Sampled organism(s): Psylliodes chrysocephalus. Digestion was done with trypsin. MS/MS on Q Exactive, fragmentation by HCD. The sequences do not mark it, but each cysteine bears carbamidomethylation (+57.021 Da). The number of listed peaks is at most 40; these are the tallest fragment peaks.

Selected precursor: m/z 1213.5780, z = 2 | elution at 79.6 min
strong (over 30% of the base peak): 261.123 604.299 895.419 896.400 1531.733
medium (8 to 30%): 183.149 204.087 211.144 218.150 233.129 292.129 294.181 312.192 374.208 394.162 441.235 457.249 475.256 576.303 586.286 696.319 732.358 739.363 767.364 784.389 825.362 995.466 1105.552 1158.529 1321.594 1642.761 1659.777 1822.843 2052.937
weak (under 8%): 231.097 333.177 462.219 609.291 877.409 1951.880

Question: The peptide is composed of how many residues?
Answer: It contains 20 residues.

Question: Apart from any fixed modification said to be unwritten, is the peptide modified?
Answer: None to report.

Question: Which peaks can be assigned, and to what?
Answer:
218.150 y2 +AK
333.177 y3 +D
462.219 y4 +E
609.291 y5 +F
696.319 y6 +S
825.362 y7 +E
896.400 y8 +A
995.466 y9 +V
1158.529 y10 +Y
1321.594 y11 +Y
1531.733 y13 +PI
1659.777 y14 +Q
1822.843 y15 +Y
1951.880 y16 +E
2052.937 y17 +T
261.123 b2 +YP
374.208 b3 +I
475.256 b4 +T
604.299 b5 +E
767.364 b6 +Y
895.419 b7 +Q
1105.552 b9 +PI
1642.761 y14-NH3
457.249 b4-H2O
586.286 b5-H2O
877.409 b7-H2O
233.129 a2
576.303 a5
739.363 a6
183.149 int(PI-CO)
211.144 int(PI)
231.097 int(TE)
292.129 int(YQ)
294.181 int(PIT-H2O)
312.192 int(PIT)
394.162 int(TEY)
441.235 int(PITE)
732.358 int(PITEYQ)

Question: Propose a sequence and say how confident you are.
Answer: YPITEYQPIYYVAESFEDAK
Chance of being right: 99%

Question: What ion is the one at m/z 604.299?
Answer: m/z 604.299: b5, the first 5 residues (YPITE), charge 1+.

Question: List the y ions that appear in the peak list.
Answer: y2, y3, y4, y5, y6, y7, y8, y9, y10, y11, y13, y14, y15, y16 and y17.

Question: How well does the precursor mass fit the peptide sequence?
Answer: That is an error of +2.0 ppm, since the calculated m/z is 1213.5756.